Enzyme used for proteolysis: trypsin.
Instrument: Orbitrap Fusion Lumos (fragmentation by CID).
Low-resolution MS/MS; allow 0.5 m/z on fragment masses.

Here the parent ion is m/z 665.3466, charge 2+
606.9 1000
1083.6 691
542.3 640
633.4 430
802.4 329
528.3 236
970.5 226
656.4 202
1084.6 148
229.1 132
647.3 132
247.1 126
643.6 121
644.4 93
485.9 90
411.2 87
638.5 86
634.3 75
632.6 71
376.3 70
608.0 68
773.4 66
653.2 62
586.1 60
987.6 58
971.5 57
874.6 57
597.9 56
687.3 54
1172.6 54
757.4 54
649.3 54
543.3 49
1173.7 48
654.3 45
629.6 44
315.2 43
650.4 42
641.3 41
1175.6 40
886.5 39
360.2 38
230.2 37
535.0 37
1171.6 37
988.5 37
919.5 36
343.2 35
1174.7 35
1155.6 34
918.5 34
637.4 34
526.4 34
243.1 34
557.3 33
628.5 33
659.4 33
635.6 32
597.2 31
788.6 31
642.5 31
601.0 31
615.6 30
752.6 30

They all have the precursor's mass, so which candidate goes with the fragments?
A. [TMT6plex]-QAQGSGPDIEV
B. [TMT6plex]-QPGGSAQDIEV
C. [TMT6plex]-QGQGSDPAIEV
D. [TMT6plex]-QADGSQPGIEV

Option: C; peptide: [TMT6plex]-QGQGSDPAIEV. The counts of b and y ions that match are 7 for A, 5 for B, 9 for C and 6 for D.

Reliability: 98%
Annotated peaks:
| m/z | ion |
|---|---|
| 229.1 | y2-H2O |
| 247.1 | y2 |
| 360.2 | y3 |
| 526.4 | b3-NH3 |
| 528.3 | y5 |
| 543.3 | b3 |
| 656.4 | prec-H2O 2+ |
| 659.4 | a5 |
| 687.3 | b5 |
| 802.4 | b6 |
| 970.5 | b8 |
| 971.5 | b8 isotope |
| 1083.6 | b9 |
| 1084.6 | b9 isotope |